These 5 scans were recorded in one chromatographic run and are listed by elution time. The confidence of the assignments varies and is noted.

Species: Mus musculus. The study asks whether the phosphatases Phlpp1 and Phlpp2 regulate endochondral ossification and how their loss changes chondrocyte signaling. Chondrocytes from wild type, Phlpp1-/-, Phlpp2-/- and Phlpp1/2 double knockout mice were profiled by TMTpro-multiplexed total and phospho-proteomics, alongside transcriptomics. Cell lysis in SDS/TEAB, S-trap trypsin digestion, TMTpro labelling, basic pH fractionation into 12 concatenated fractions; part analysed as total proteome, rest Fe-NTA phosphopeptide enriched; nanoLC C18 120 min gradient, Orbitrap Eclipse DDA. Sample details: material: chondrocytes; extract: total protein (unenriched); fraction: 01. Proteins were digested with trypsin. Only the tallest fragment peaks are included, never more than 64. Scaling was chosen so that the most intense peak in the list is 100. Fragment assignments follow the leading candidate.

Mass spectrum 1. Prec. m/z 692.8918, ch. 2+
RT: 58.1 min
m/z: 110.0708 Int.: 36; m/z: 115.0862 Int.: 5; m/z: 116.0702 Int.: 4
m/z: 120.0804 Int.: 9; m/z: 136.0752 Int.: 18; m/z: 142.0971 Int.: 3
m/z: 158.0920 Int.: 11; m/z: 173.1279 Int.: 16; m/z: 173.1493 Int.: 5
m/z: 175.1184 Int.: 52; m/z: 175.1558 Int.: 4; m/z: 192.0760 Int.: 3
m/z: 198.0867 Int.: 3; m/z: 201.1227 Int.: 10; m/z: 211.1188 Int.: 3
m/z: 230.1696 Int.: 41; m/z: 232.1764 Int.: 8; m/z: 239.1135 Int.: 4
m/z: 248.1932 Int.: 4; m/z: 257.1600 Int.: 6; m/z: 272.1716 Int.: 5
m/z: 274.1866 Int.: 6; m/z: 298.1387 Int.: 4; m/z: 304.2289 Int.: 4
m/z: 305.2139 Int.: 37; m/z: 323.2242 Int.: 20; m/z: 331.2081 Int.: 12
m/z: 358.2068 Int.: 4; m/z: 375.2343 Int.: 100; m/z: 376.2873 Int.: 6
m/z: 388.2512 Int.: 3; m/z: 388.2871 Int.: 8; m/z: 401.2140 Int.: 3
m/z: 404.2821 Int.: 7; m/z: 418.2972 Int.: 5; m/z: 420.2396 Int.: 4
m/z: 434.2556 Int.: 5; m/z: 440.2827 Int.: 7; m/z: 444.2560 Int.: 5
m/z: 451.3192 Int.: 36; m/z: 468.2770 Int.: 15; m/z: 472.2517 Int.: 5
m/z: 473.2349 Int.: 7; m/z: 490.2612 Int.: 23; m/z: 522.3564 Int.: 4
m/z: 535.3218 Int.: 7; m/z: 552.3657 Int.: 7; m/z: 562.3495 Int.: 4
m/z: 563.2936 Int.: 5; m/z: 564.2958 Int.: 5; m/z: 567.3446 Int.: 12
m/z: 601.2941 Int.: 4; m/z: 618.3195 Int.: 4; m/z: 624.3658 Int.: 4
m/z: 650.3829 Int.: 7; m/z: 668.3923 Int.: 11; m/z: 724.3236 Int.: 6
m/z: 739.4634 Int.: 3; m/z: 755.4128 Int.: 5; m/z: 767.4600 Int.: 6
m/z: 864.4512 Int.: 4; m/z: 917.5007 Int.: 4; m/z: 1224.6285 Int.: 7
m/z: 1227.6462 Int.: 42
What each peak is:
m/z 175.1184: y1+ +R
m/z 274.1866: y2+ +V
m/z 375.2343: y3+ +T
m/z 490.2612: y4+ +N[Deamidated]
m/z 618.3195: y5+ +Q
m/z 917.5007: y8+ +VTV
m/z 468.2770: b1+ +[TMTpro]-Y
m/z 567.3446: b2+ +V
m/z 668.3923: b3+ +T
m/z 767.4600: b4+ +V
m/z 158.0920: y1-NH3+
m/z 257.1600: y2-NH3+
m/z 358.2068: y3-NH3+
m/z 472.2517: y4-H2O+
m/z 473.2349: y4-NH3+
m/z 601.2941: y5-NH3+
m/z 650.3829: b3-H2O+
m/z 440.2827: a1+
m/z 739.4634: a4+
m/z 173.1279: internal VT-CO
m/z 201.1227: internal VT
m/z 136.0752: imm. Y
m/z 305.2139: cleaved tag
Suggested sequence: [TMTpro]-YVTVQN[Deamidated]TVR
Match confidence: near certain
Other possibilities: none
Bond coverage: 8 of 8
Order taken from the database: none

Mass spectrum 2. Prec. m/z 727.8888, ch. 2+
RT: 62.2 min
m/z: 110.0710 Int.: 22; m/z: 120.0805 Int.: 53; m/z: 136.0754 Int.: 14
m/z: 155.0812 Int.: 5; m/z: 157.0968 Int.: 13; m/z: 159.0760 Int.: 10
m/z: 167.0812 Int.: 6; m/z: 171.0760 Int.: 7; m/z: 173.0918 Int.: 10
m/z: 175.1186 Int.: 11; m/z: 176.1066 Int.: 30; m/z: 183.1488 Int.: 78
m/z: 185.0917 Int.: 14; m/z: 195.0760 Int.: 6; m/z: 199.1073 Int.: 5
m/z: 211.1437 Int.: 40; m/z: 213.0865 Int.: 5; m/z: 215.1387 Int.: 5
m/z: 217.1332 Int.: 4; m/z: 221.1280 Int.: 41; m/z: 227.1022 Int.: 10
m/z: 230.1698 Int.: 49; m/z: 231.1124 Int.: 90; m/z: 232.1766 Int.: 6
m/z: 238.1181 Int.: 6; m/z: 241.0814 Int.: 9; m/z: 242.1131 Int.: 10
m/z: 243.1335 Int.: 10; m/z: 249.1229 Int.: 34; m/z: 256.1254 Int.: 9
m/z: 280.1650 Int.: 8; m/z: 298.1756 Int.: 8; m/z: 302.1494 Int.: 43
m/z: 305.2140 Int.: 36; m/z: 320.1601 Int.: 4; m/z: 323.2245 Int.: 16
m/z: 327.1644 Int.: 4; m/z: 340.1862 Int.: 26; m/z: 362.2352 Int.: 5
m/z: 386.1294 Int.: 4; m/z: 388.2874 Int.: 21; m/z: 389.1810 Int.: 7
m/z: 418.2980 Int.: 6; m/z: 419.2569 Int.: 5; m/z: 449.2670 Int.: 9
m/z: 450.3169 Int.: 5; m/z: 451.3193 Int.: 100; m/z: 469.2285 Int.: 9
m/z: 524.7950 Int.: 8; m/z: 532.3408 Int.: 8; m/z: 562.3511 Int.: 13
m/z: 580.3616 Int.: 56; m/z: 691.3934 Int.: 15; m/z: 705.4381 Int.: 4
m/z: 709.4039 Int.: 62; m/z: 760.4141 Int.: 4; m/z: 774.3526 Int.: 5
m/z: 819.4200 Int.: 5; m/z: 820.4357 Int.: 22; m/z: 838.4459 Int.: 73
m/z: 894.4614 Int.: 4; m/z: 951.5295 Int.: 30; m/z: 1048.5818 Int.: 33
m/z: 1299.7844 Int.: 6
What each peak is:
m/z 451.3193: y1+ +K[TMTpro]
m/z 580.3616: y2+ +E
m/z 709.4039: y3+ +E
m/z 838.4459: y4+ +E
m/z 951.5295: y5+ +L
m/z 1048.5818: y6+ +P
m/z 524.7950: y6++
m/z 249.1229: b2+ +FT
m/z 320.1601: b3+ +A
m/z 562.3511: y2-H2O+
m/z 691.3934: y3-H2O+
m/z 820.4357: y4-H2O+
m/z 231.1124: b2-H2O+
m/z 302.1494: b3-H2O+
m/z 389.1810: b4-H2O+
m/z 221.1280: a2+
m/z 155.0812: internal TA-H2O
m/z 157.0968: internal SP-CO
m/z 159.0760: internal AS
m/z 167.0812: internal SP-H2O
m/z 173.0918: internal TA
m/z 183.1488: internal PL-CO
m/z 185.0917: internal SP
m/z 211.1437: internal PL
m/z 215.1387: internal LE-CO
m/z 243.1335: internal LE
m/z 280.1650: internal SPL-H2O
m/z 298.1756: internal SPL
m/z 340.1862: internal PLE
m/z 469.2285: internal PLEE
m/z 120.0805: imm. F
m/z 305.2140: cleaved tag
Suggested sequence: FTASPLEEEK[TMTpro]
Match confidence: near certain
Other possibilities: none
Bond coverage: 8 of 9
Order taken from the database: F1-T2

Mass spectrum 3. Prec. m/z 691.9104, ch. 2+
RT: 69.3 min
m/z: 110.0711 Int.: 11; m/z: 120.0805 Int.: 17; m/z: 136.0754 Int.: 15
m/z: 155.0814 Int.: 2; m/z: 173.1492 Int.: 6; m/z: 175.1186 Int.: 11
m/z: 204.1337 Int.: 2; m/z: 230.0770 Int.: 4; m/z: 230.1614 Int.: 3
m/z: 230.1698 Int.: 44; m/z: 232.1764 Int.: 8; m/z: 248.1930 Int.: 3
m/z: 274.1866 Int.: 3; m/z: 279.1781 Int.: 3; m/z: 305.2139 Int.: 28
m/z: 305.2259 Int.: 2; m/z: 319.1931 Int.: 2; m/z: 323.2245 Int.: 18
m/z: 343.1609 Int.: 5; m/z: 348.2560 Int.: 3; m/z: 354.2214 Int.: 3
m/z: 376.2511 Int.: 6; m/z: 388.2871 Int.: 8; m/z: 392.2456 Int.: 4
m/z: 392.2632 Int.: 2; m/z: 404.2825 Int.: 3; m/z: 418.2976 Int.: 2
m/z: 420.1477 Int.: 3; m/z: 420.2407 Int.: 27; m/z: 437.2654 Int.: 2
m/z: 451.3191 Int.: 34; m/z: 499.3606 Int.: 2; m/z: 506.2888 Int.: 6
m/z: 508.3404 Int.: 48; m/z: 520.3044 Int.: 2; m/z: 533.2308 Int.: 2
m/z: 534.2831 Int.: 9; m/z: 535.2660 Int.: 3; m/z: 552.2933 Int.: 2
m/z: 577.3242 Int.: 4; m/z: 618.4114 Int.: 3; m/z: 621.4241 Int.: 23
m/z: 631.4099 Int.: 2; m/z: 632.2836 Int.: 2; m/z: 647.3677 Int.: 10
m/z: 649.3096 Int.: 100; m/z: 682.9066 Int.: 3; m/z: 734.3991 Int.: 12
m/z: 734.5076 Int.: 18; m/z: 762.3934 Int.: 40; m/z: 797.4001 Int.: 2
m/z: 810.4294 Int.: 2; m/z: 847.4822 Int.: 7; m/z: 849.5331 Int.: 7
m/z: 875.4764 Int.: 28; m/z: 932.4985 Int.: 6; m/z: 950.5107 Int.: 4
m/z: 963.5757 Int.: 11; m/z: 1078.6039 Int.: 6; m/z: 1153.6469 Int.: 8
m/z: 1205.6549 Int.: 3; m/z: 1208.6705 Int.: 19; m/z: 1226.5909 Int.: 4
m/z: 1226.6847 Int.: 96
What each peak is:
m/z 451.3191: y1+ +K[TMTpro]
m/z 508.3404: y2+ +G
m/z 621.4241: y3+ +L
m/z 734.5076: y4+ +L
m/z 849.5331: y5+ +N[Deamidated]
m/z 963.5757: y6+ +N
m/z 420.2407: b1+ +[TMTpro]-D
m/z 534.2831: b2+ +N
m/z 649.3096: b3+ +N[Deamidated]
m/z 762.3934: b4+ +L
m/z 875.4764: b5+ +L
m/z 932.4985: b6+ +G
m/z 632.2836: b3-NH3+
m/z 392.2456: a1+
m/z 506.2888: a2+
m/z 734.3991: a4+
m/z 847.4822: a5+
m/z 682.9066: parent-H2O++
m/z 230.0770: internal NN[Deamidated]
m/z 343.1609: internal NN[Deamidated]L
m/z 305.2139: cleaved tag
Suggested sequence: [TMTpro]-DNN[Deamidated]LLGK[TMTpro]
Match confidence: near certain
Other possibilities: none
Bond coverage: 6 of 6
Order taken from the database: none

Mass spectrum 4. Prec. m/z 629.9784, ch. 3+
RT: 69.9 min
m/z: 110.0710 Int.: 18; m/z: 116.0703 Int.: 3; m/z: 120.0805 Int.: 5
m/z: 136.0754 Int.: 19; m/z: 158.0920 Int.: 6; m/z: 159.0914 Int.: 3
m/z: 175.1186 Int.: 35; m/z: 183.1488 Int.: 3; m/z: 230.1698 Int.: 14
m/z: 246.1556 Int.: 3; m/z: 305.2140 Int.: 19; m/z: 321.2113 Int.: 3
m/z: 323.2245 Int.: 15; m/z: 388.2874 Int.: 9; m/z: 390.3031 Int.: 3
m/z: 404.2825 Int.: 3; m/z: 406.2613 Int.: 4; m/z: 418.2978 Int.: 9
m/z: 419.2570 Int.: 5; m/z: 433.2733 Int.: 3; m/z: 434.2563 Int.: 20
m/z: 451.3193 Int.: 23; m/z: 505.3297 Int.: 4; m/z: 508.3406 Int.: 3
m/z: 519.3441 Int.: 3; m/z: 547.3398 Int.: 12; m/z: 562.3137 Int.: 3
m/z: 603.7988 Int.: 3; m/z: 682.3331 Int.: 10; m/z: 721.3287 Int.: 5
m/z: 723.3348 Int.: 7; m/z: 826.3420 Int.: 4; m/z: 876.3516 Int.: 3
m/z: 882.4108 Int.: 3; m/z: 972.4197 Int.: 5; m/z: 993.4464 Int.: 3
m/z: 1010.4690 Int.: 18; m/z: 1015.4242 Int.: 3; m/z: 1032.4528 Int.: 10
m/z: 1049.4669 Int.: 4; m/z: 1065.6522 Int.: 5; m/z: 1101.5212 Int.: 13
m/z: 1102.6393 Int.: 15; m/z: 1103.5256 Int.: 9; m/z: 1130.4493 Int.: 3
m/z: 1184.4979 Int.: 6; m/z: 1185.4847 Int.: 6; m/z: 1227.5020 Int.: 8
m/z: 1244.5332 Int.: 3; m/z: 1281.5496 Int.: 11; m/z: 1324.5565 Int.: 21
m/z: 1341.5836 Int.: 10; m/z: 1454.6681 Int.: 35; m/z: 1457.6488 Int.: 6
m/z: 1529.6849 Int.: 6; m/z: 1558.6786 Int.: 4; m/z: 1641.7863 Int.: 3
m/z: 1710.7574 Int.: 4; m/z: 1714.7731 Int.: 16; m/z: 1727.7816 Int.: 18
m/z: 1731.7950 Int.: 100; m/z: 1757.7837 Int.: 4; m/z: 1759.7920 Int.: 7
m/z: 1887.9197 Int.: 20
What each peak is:
m/z 175.1186: y1+ +R
m/z 246.1556: y2+ +A
m/z 682.3331: y5+ +YC[Carbamidomethyl]I
m/z 882.4108: y7+ +AE
m/z 1010.4690: y8+ +Q
m/z 1244.5332: y10+ +PD[Cation:Na]
m/z 1341.5836: y11+ +P
m/z 1454.6681: y12+ +L
m/z 434.2563: b1+ +[TMTpro]-E
m/z 547.3398: b2+ +L
m/z 1529.6849: b10+
m/z 158.0920: y1-NH3+
m/z 993.4464: y8-NH3+
m/z 1130.4493: y9-NH3+
m/z 1227.5020: y10-NH3+
m/z 1324.5565: y11-NH3+
m/z 406.2613: a1+
m/z 519.3441: a2+
m/z 1887.9197: parent+
m/z 136.0754: imm. Y
m/z 305.2140: cleaved tag
Suggested sequence: [TMTpro]-ELPPDQAEYC[Carbamidomethyl]IAR with a sodium ion in place of a proton (+21.982 Da); the site is not settled
Match confidence: very likely
Other possibilities: none

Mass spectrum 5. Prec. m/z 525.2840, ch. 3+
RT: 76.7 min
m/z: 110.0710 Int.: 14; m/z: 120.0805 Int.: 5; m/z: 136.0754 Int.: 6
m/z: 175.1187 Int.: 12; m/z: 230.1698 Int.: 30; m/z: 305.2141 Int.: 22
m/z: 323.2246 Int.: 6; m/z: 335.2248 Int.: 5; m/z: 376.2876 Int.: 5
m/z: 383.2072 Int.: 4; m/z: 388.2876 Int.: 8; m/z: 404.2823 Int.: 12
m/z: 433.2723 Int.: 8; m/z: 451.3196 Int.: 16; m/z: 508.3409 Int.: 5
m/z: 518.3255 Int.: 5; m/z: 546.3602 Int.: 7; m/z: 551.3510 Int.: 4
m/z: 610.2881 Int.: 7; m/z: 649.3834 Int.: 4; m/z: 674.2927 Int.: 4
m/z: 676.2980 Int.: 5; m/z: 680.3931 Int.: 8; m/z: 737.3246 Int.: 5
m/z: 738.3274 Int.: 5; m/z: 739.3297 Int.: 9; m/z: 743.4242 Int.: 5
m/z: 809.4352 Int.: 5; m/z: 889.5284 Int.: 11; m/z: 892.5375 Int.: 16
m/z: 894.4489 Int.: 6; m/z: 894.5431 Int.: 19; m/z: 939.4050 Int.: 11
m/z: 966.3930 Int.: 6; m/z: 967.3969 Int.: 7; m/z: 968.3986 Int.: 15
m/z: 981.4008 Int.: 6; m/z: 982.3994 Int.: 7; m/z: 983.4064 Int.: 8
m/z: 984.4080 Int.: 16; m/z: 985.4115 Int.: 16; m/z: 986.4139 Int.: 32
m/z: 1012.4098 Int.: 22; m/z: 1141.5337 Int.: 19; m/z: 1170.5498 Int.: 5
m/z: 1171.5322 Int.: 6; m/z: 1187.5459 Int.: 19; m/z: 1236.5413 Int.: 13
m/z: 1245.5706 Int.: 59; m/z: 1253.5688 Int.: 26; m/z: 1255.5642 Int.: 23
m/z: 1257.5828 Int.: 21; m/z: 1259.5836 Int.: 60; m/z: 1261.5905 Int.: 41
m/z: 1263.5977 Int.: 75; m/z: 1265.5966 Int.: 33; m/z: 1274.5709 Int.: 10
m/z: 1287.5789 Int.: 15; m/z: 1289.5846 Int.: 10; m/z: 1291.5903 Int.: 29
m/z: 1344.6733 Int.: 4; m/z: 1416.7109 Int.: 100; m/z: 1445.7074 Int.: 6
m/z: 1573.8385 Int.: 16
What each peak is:
m/z 451.3196: y1+ +K[TMTpro]
m/z 743.4242: y3+ +YE
m/z 894.4489: y4+ +E[Cation:Na]
m/z 1170.5498: y6+ +FE
m/z 404.2823: b1+ +[TMTpro]-V
m/z 551.3510: b2+ +F
m/z 680.3931: b3+ +E
m/z 376.2876: a1+
m/z 1573.8385: parent+
m/z 120.0805: imm. F
m/z 136.0754: imm. Y
m/z 305.2141: cleaved tag
Suggested sequence: [TMTpro]-VFEEYEK[TMTpro] and a sodium ion in place of a proton (+21.982 Da), position not fixed by the fragments
Match confidence: toss-up
Other possibilities: none